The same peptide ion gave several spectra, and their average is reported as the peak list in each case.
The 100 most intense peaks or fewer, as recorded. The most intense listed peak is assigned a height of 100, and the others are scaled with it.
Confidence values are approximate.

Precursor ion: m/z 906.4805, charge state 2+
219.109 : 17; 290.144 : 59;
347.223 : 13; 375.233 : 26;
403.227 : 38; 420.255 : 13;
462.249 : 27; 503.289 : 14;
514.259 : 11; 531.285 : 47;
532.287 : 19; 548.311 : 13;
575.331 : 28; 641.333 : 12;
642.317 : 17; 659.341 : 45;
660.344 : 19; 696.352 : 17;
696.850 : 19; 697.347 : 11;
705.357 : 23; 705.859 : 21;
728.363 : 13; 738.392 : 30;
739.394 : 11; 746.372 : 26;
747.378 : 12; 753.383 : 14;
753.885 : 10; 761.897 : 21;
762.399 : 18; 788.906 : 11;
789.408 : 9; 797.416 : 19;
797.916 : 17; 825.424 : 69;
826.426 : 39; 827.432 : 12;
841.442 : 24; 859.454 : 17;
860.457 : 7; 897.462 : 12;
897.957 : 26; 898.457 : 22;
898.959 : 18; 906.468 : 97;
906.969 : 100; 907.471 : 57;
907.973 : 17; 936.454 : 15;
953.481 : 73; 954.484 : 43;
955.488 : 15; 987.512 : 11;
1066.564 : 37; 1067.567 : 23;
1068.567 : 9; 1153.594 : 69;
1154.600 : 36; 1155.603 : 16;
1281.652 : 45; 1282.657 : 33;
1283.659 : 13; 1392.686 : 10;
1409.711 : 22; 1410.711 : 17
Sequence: FAALQQSIQSYLDSIK, probability 0.99
Modifications: none; Calculated mass: 1810.9465 Da; Explained intensity: 99%; Bonds covered: 12 of 15; Stretches of unproven order: F1-A2, S14-K16
Annotation:
- b2+, 219.109
- b3+, 290.144
- y3+, 347.223
- a4+, 375.233
- b4+, 403.227
- y4+, 462.249
- a5+, 503.289
- b5-NH3+, 514.259
- b5+, 531.285
- b5+ 13C, 532.287
- y5+, 575.331
- y11++, 641.333
- b6-NH3+, 642.317
- b6+, 659.341
- b6+ 13C, 660.344
- y12-H2O++, 696.352
- y12-NH3++, 696.850
- y12-NH3++ 13C, 697.347
- y12++, 705.357
- y12++ 13C, 705.859
- b7-H2O+, 728.363
- y6+, 738.392
- y6+ 13C, 739.394
- b7+, 746.372
- b7+ 13C, 747.378
- y13-NH3++, 753.383
- y13-NH3++ 13C, 753.885
- y13++, 761.897
- y13++ 13C, 762.399
- y14-NH3++, 788.906
- y14-NH3++ 13C, 789.408
- y14++, 797.416
- y14++ 13C, 797.916
- y7+, 825.424
- y7+ 13C, 826.426
- y7+ 13C2, 827.432
- b8-H2O+, 841.442
- b8+, 859.454
- b8+ 13C, 860.457
- precursor-H2O++, 897.462
- precursor-NH3++, 897.957
- precursor-NH3++ 13C, 898.457
- precursor-NH3++ 13C2, 898.959
- precursor++, 906.468
- precursor++ 13C, 906.969
- precursor++ 13C2, 907.471
- precursor++ 13C3, 907.973
- y8-NH3+, 936.454
- y8+, 953.481
- y8+ 13C, 954.484
- y8+ 13C2, 955.488
- b9+, 987.512
- y9+, 1066.564
- y9+ 13C, 1067.567
- y9+ 13C2, 1068.567
- y10+, 1153.594
- y10+ 13C, 1154.600
- y10+ 13C2, 1155.603
- y11+, 1281.652
- y11+ 13C, 1282.657
- y11+ 13C2, 1283.659
- y12-NH3+, 1392.686
- y12+, 1409.711
- y12+ 13C, 1410.711

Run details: The sample was prepared from Zea mays. Fragmentation used: CID.